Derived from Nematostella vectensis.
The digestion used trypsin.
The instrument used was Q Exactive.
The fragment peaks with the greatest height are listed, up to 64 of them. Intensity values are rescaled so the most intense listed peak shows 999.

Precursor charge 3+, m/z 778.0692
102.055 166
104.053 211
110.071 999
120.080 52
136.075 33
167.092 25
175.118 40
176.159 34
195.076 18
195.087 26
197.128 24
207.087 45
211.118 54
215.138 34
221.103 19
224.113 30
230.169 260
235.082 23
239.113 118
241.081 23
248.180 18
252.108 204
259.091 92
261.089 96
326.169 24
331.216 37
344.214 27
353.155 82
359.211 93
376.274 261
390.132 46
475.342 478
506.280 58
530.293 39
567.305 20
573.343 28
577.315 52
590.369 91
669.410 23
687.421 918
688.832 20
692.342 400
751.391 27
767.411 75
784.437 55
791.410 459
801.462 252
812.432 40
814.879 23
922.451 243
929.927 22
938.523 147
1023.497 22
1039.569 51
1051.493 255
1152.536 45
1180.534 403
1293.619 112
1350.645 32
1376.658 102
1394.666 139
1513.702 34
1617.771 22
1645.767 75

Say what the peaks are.
immonium H (110.071) | y4 (687.421) | y2 (475.342) | b5 (791.410) | b8 (1180.534) | b4 (692.342) | y1 (376.274) | whole tag (230.169) | b7 (1051.493) | y5 (801.462) | b6 (922.451) | immonium M (104.053) | int. HN (252.108) | immonium E (102.055) | y6 (938.523) | b10 (1394.666) | int. TH (239.113) | b9 (1293.619) | b10-H2O (1376.658) | int. MQ[+0.9840] (261.089) | b1 (359.211) | int. Q[+0.9840]E (259.091) | y3 (590.369) | int. THN (353.155) | b12 (1645.767) | b2 (506.280) | y5-NH3 (784.437) | int. TH-CO (211.118) | b3 (577.315) | immonium F (120.080) | y7 (1039.569) | int. MQ[+0.9840]E (390.132) | a8 (1152.536) | a1 (331.216) | b11-H2O (1513.702) | int. IT (215.138) | int. HN-CO (224.113) | y3-NH3 (573.343) | y4^2 (344.214) | int. IT-H2O (197.128) | int. Q[+0.9840]E-H2O (241.081) | y4-H2O (669.410) | b12-NH3^2 (814.879) | a12 (1617.771) | a7 (1023.497) | int. TH-H2O (221.103)

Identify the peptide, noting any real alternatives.
[+229.1629]-EFADVMQ[+0.9840]EITHNPDVK[+229.1629]
Reliability: 0.99
Also possible: none found

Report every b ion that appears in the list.
b1, b2, b3, b4, b5, b6, b7, b8, b9, b10 and b12.

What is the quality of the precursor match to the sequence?
We calculate m/z 778.0680, so the error is +1.5 ppm.

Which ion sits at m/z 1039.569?
m/z 1039.569 is due to y7, that is, the last 7 residues (THNPDVK), charge 1+.